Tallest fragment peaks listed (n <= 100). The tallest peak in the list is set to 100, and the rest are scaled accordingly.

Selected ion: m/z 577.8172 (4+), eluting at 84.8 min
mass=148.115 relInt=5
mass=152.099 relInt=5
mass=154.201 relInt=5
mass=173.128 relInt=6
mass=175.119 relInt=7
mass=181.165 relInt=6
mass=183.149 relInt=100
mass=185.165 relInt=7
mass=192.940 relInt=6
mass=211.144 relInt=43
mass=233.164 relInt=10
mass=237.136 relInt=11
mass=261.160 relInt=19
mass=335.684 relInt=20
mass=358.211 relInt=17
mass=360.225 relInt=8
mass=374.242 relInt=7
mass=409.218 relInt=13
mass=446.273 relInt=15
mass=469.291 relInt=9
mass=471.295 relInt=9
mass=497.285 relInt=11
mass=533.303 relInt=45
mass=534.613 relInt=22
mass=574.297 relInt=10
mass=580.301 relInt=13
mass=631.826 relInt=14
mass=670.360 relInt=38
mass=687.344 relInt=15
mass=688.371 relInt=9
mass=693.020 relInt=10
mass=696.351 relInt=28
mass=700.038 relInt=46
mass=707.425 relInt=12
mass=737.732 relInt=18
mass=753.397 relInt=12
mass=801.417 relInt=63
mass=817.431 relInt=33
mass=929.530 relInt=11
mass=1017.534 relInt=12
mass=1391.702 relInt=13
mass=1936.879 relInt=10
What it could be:
  PLFLVHPIEGSTTVFHSLASR (0.99)
PTMs: none; Monoisotopic mass: 2307.2376 Da; Precursor mass error: +0.9 ppm; Share of listed intensity explained: 83%; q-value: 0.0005; From protein: Fatty acid synthase (FASN, P49327); Protein positions: 2243-2263; Species: Homo sapiens
Identified fragments: 175.12 (y1 +R) | 446.27 (y4 +LAS) | 533.30 (y5 +S) | 670.36 (y6 +H) | 335.68 (y6^2) | 817.43 (y7 +F) | 409.22 (y7^2) | 631.83 (y12^2) | 696.35 (y13^2 +E) | 801.42 (y15^2 +PI) | 534.61 (y15^3) | 580.30 (y16^3 +H) | 700.04 (y19^3 +FLV) | 737.73 (y20^3 +L) | 211.14 (b2 +PL) | 358.21 (b3 +F) | 471.30 (b4 +L) | 707.43 (b6 +VH) | 687.34 (y13-H2O^2) | 183.15 (a2) | 233.16 (internal LF-CO) | 237.14 (internal VH) | 261.16 (internal LF) | 360.23 (internal FLV) | 374.24 (internal LFL) | 497.29 (internal FLVH)

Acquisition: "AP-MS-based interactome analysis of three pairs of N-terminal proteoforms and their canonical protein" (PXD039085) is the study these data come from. Organism: Homo sapiens. Proteolytic enzyme: trypsin. MS2 spectra: HCD, acquired on Q Exactive HF.